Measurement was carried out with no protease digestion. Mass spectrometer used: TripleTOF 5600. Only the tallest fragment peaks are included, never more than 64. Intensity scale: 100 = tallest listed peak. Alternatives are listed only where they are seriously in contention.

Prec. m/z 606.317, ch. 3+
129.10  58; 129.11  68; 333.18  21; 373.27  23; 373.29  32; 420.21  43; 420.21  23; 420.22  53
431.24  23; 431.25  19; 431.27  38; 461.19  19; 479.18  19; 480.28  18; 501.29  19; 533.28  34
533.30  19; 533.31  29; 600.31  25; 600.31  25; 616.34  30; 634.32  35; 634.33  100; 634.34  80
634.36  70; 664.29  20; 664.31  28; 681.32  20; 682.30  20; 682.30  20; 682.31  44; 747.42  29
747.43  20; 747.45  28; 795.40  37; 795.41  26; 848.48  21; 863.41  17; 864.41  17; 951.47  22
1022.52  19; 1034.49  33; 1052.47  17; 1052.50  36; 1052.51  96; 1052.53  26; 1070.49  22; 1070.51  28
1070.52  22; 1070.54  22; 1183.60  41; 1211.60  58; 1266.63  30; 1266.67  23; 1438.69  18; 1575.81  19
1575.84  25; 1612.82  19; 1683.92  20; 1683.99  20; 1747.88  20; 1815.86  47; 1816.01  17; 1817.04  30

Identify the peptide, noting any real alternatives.
  KDSTYSLSSTLTLSKAD, very strong

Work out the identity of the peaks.
634.34 [y6], 420.21 [y4], 1183.60 [b11], 795.40 [b7], 1052.50 [b10-H2O], 634.32 [b12-NH3²⁺], 1266.63 [b12-H2O], 616.34 [y6-H2O], 747.42 [y7], 1070.51 [b10], 600.31 [precursor-H2O³⁺], 951.47 [b9-H2O], 333.18 [y3], 848.48 [y8], 682.30 [b6], 664.29 [b6-H2O], 1683.92 [b16], 533.30 [y5], 1612.82 [b15], 1022.52 [y10], 864.41 [b8-H2O]

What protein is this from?
Immunoglobulin kappa constant (IGKC, P01834), residues 62 to 78 (other genes whose proteins hold it: 1).